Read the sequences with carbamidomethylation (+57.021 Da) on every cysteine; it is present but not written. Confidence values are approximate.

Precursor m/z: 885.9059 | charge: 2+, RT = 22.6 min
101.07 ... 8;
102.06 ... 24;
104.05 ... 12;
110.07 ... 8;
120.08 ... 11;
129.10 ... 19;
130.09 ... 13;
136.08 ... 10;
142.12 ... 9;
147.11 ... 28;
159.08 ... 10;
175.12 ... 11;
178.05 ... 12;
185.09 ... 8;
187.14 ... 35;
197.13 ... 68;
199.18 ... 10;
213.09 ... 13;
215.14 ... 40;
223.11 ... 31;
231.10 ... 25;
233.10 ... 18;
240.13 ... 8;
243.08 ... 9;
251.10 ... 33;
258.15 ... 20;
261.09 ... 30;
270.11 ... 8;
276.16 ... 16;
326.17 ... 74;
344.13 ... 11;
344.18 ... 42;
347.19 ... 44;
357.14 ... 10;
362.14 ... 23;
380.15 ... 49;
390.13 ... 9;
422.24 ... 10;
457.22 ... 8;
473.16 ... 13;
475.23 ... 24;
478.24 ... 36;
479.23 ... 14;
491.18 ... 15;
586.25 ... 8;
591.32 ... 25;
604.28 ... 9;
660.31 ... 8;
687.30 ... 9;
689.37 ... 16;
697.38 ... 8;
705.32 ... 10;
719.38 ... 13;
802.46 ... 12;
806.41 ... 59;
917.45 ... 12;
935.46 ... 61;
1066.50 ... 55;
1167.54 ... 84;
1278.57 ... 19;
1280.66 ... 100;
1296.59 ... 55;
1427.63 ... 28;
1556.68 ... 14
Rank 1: LTEMETMQ[+0.9840]SQLMAEK (confidence 99%)
Chemical formula: C72H123N17O28S3
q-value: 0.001
Protein: Myosin-9 (Myh9, Q8VDD5)
Position in protein: 868-882
Species: Mus musculus
Neutral mass: 1769.797 Da
Residues the ladder does not order: L1-T2
Peak identities: immonium Q (101.07); immonium E (102.06); immonium M (104.05); y1-H2O (129.10); y1-NH3 (130.09); y1 (147.11); a2 (187.14); b2-H2O (197.13); int TE-H2O (213.09); b2 (215.14); int TE (231.10); int TM (233.10); int EM-H2O (243.08); y2-H2O (258.15); int EM (261.09); y2 (276.16); b3-H2O (326.17); int TEM-H2O (344.13); b3 (344.18); y3 (347.19); int TEM (362.14); b4-H2O (457.22); b4 (475.23); y4 (478.24); int TEME (491.18); b5-H2O (586.25); y5 (591.32); b6-H2O (687.30); b6 (705.32); y6 (719.38); y7 (806.41); y8-H2O (917.45); y8 (935.46); y9 (1066.50); y10 (1167.54); y11-H2O (1278.57); y11 (1296.59); y12 (1427.63); y13 (1556.68)

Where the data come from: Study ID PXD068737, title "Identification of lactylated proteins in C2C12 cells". The sample is from Mus musculus. Sample details: strain: C2C12; material: cells; treatment: lactate; dose: 50 mM; extract: anti-lactyl-lysine immunoprecipitation. enzyme=trypsin. Which instrument and fragmentation? Orbitrap Exploris 480 and HCD.